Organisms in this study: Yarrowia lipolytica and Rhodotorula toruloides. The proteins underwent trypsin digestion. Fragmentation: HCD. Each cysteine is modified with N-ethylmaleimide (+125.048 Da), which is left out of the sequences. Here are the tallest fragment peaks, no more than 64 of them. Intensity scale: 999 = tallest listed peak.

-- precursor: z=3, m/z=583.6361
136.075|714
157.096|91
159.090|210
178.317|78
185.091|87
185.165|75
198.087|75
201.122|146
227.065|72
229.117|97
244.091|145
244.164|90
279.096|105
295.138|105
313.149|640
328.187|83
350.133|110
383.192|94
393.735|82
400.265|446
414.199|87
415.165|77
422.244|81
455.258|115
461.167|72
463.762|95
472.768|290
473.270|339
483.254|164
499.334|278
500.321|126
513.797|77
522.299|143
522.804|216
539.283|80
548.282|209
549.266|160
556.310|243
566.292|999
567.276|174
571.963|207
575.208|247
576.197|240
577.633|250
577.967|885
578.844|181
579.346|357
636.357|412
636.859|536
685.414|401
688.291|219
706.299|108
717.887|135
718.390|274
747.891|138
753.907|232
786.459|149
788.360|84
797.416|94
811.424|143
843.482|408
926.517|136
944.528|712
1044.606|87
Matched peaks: Imm-Y 136.075; Imm-W 159.090; internal VT 201.122; b2-NH3 227.065; internal DL 229.117; b2 244.091; internal YD 279.096; internal DLV 328.187; internal DAY 350.133; y6++ 393.735; y3 400.265; y7++ 422.244; b4-NH3 461.167; y8-H2O++ 463.762; y8++ 472.768; y8++ iso1 473.270; y4 499.334; y9++ 522.299; b5-H2O 575.208; b5-NH3 576.197; parent-H2O+++ 577.633; y10++ 578.844; y11++ 636.357; y11++ iso1 636.859; y5 685.414; b6-H2O 688.291; b6 706.299; y12++ 717.887; y6 786.459; y7 843.482; y8-H2O 926.517; y8 944.528
Putative IDs:
  QDAYDLVTGTWVPRK - 99%
Mods: none
Elemental formula: C79H121N21O24
Precursor error: -1.6 ppm
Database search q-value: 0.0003
Order not shown by the fragments: Q1-D2, P13-K15